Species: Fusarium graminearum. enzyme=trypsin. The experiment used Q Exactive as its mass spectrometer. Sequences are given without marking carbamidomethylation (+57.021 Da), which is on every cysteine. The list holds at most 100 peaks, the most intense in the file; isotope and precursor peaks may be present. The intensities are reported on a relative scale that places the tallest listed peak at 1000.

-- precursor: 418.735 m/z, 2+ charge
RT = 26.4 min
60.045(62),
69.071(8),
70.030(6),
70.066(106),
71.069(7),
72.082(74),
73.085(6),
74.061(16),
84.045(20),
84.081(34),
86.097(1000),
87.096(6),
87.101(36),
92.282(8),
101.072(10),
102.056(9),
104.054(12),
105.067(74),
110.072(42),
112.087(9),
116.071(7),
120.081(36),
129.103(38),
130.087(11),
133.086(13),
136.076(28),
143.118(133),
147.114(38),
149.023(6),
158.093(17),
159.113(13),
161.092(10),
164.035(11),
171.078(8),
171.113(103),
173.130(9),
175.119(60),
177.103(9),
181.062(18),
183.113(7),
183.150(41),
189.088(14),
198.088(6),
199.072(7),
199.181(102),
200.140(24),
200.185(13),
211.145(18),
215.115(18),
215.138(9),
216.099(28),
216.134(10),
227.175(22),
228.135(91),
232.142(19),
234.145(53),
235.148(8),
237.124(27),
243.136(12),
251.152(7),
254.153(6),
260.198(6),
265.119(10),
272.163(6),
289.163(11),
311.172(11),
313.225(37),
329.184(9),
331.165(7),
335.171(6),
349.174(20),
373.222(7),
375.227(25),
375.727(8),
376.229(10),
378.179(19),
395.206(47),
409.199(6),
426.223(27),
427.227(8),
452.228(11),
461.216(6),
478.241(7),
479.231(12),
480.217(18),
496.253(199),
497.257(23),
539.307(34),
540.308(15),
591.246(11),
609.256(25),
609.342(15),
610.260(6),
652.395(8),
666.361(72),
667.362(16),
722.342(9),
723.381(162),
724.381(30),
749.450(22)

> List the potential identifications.
LGGITYGR
ID confidence: near certain

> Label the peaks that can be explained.
175.119 [y1+] | 232.142 [y2+] | 395.206 [y3+] | 496.253 [y4+] | 609.342 [y5+] | 666.361 [y6+] | 723.381 [y7+] | 171.113 [b2+] | 228.135 [b3+] | 158.093 [y1-NH3+] | 215.115 [y2-NH3+] | 378.179 [y3-NH3+] | 478.241 [y4-H2O+] | 479.231 [y4-NH3+] | 143.118 [a2+] | 200.140 [a3+] | 215.138 [internal IT] | 237.124 [internal TY-CO] | 254.153 [internal GIT-H2O] | 265.119 [internal TY] | 272.163 [internal GIT] | 329.184 [internal GGIT] | 74.061 [Imm-T] | 86.097 [Imm-L/I] | 112.087 [Imm-R-NH3] | 136.076 [Imm-Y] | 87.101 [Imm-L/I iso1] | 497.257 [y4+ iso1] | 667.362 [y6+ iso1] | 724.381 [y7+ iso1]

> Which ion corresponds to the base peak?
The peak at m/z 86.097 comes from Imm-L/I, that is, the immonium ion of leucine or isoleucine.

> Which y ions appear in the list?
y1, y2, y3, y4, y5, y6 and y7.